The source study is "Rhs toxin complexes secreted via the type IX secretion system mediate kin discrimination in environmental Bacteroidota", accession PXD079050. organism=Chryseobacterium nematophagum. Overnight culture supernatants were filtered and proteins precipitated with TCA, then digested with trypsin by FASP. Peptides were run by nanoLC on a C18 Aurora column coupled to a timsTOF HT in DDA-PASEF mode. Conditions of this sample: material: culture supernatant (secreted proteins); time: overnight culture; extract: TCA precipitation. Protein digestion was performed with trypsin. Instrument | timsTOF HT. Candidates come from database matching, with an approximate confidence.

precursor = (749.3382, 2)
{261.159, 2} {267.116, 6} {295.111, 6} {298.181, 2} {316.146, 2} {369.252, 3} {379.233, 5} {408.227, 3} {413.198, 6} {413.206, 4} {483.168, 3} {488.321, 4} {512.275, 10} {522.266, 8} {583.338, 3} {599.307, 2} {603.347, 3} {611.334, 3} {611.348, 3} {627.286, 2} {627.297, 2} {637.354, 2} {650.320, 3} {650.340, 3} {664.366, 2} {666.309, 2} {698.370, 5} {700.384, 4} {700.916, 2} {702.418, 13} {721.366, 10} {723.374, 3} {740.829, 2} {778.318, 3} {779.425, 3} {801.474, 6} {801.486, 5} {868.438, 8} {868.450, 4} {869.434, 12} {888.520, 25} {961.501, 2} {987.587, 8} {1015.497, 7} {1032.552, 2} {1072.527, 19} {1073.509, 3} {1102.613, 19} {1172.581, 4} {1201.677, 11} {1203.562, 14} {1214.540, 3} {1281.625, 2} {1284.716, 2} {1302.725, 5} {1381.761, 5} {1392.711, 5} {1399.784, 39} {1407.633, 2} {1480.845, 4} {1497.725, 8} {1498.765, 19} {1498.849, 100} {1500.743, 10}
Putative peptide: YMMGFFAQNFNK
Match confidence: 0.99
Other possibilities: none
Elemental formula: C70H96N16O17S2; Calculated mass: 1496.6581 Da; Precursor error: +2.5 ppm; Cleavages seen: 9 of 11; Observed mass: 1496.662 Da; Order taken from the database: Y1-M2, N11-K12
Peaks accounted for:
| m/z | ion |
|---|---|
| 1072.527 | y9 |
| 1203.562 | y10 |
| 721.366 | y6 |
| 868.438 | y7 |
| 522.266 | y4 |
| 1015.497 | y8 |
| 267.116 | a2 |
| 295.111 | b2 |
| 408.227 | y3 |
| 650.320 | y5 |
| 483.168 | b4 |
| 740.829 | prec-17^2 |
| 261.159 | y2 |
Probable co-eluting peptide: VPTVDVSVVDLTVR [z=2] - y4 488.321, b5 512.275, y5 603.347, b7 698.370, y6 702.418, y7 801.486, y8 888.520, y9 987.587, y10 1102.613, y11 1201.677, y12 1302.725, y13 1399.784